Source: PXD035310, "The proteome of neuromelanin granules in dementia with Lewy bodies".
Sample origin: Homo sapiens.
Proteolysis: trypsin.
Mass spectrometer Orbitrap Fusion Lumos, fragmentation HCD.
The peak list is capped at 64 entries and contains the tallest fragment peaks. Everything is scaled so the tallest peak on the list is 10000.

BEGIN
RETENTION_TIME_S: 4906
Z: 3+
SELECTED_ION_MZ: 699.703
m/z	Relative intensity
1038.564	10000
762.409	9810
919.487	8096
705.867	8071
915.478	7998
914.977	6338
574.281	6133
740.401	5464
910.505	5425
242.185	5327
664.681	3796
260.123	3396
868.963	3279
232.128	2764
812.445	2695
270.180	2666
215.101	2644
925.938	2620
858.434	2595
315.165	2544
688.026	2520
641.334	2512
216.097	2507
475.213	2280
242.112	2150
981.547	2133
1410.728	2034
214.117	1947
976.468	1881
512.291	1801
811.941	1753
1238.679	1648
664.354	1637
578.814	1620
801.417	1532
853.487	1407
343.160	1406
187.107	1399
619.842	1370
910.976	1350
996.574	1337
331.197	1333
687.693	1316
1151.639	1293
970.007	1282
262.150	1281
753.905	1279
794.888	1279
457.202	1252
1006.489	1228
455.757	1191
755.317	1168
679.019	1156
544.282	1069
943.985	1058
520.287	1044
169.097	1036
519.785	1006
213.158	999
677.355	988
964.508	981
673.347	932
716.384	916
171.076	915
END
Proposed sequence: [Carbamidomethyl]-TTTNVLGDSLGAGIVEHLSR
Chance of being right: 0.80
Observed mass: 2096.087 Da
Assignments: 262.150 y2+, 512.291 y4+, 641.334 y5+, 740.401 y6+, 853.487 y7+, 910.505 y8+, 455.757 y8++, 981.547 y9+, 1038.564 y10+, 519.785 y10++, 1151.639 y11+, 1238.679 y12+, 619.842 y12++, 677.355 y13++, 1410.728 y14+, 705.867 y14++, 762.409 y15++, 811.941 y16++, 868.963 y17++, 919.487 y18++, 970.007 y19++, 260.123 b2+, 475.213 b4+, 574.281 b5+, 964.508 y9-NH3+, 910.976 y18-NH3++, 242.112 b2-H2O+, 343.160 b3-H2O+, 457.202 b4-H2O+, 232.128 a2+, 213.158 int(VL), 214.117 int(NV), 216.097 int(TN), 270.180 int(VLG), 315.165 int(TNV), 520.287 y10++ M+1, 812.445 y16++ M+1